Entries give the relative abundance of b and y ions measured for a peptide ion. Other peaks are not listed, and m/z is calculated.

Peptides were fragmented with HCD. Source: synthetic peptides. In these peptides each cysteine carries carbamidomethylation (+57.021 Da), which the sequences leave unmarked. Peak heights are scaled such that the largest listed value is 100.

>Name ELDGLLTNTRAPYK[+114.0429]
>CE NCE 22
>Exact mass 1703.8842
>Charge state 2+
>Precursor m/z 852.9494
m/z,relative abundance,Ion
243.134,2,b2
261.156,30,y1
415.182,15,b4
424.219,4,y2
482.254,7,y7++
521.272,59,y3
528.266,35,b5
589.320,4,y9++
592.309,25,y4
641.350,26,b6
645.862,3,y10++
674.373,24,y11++
722.875,5,b13++
731.886,27,y12++
742.398,11,b7
748.410,18,y5
788.428,3,y13++
849.458,21,y6
856.441,5,b8
963.501,38,y7
1064.548,100,y8
1113.590,20,b10
1177.632,79,y9
1184.627,50,b11
1281.680,3,b12
1290.716,5,y10
1347.738,6,y11
1444.743,22,b13
1462.765,9,y12

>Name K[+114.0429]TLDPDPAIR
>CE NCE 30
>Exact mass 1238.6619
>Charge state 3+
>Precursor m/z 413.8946
m/z,relative abundance,Ion
175.119,10,y1
228.650,31,y4++
286.656,1,b4++
288.203,6,y2
334.690,4,y6++
344.193,7,b2
359.240,19,y3
456.293,100,y4
572.304,43,b4
668.373,5,y6
669.357,3,b5
784.384,4,b6

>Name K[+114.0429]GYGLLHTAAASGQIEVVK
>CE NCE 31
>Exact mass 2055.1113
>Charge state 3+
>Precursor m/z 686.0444
m/z,relative abundance,Ion
147.113,61,y1
173.128,8,y3++
246.181,41,y2
300.167,25,b2
345.250,27,y3
442.243,61,b7++
463.230,42,b3
474.292,25,y4
492.767,71,b8++
528.285,38,b9++
563.804,42,b10++
587.376,16,y5
599.322,38,b11++
633.336,21,b5
642.838,20,b12++
655.857,43,y13++
671.349,22,b13++
715.435,13,y6
735.378,78,b14++
746.420,55,b6
772.456,48,y7
791.920,21,b15++
797.452,32,y16++
856.442,41,b16++
859.488,85,y8
878.983,40,y17++
883.478,26,b7
907.494,64,y18++
930.525,87,y9
1001.563,94,y10
1072.600,100,y11
1173.647,68,y12

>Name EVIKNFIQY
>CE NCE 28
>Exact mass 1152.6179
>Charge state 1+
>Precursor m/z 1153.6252
m/z,relative abundance,Ion
229.118,32,b2
310.140,13,y2
342.202,24,b3
423.224,5,y3
470.297,20,b4
570.292,2,y4
584.340,62,b5
684.335,8,y5
731.409,100,b6
812.430,70,y6
844.493,99,b7
925.514,29,y7
972.551,60,b8
1024.583,2,y8

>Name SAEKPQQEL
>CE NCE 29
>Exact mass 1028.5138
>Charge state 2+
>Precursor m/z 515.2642
m/z,relative abundance,Ion
132.102,43,y1
159.076,100,b2
261.145,11,y2
288.119,18,b3
321.166,4,b6++
385.196,21,b7++
389.203,8,y3
416.214,6,b4
449.717,13,b8++
614.314,42,y5
641.325,38,b6
742.409,36,y6
769.384,62,b7
871.452,70,y7
898.427,43,b8
942.489,5,y8

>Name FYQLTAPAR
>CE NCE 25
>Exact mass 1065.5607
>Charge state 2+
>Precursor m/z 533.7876
m/z,relative abundance,Ion
175.119,2,y1
258.150,3,y5++
311.139,30,b2
343.209,31,y3
378.722,26,y7++
414.246,30,y4
439.198,41,b3
460.253,9,y8++
515.294,87,y5
552.282,12,b4
628.378,78,y6
653.329,5,b5
724.366,4,b6
756.436,100,y7
919.500,5,y8

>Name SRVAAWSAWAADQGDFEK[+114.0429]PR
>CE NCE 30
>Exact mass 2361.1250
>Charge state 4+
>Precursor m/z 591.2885
m/z,relative abundance,Ion
175.119,8,y1
257.658,3,y3++
272.172,58,y2
322.180,9,y4++
336.185,4,b6++
379.701,7,b7++
395.714,7,y5++
414.246,5,b4
481.738,4,y7++
485.283,32,b5
508.259,8,b9++
511.908,5,y12+++
514.310,33,y3
545.767,10,y8++
579.296,3,b11++
603.281,13,y9++
638.799,21,y10++
643.352,42,y4
671.362,28,b6
674.318,33,y11++
758.394,28,b7
767.358,27,y12++
790.421,34,y5
802.876,4,y13++
829.432,100,b8
905.448,18,y6
962.469,53,y7
1015.511,5,b9
1086.548,3,b10
1090.528,9,y8
1205.555,11,y9
1276.592,11,y10
1347.629,4,y11

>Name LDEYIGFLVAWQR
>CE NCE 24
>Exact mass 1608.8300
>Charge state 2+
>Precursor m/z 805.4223
m/z,relative abundance,Ion
175.119,10,y1
229.118,12,b2
303.178,10,y2
358.161,22,b3
489.257,22,y3
521.224,34,b4
560.294,40,y4
634.308,22,b5
659.362,29,y5
691.367,9,y11++
772.446,24,y6
838.398,12,b7
919.515,17,y7
951.482,12,b8
976.536,100,y8
1050.551,7,b9
1089.620,28,y9

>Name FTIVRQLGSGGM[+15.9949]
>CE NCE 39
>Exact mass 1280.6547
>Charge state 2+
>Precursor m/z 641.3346
m/z,relative abundance,Ion
166.053,100,y1
223.075,57,y2
249.123,27,b2
280.096,26,y3
362.207,6,b3
367.128,10,y4
424.150,7,y5
617.377,25,b5
745.436,17,b6
821.393,10,y8
858.520,8,b7
915.541,11,b8
920.462,7,y9
1033.546,6,y10
1059.595,10,b10
1116.616,11,b11
1134.594,5,y11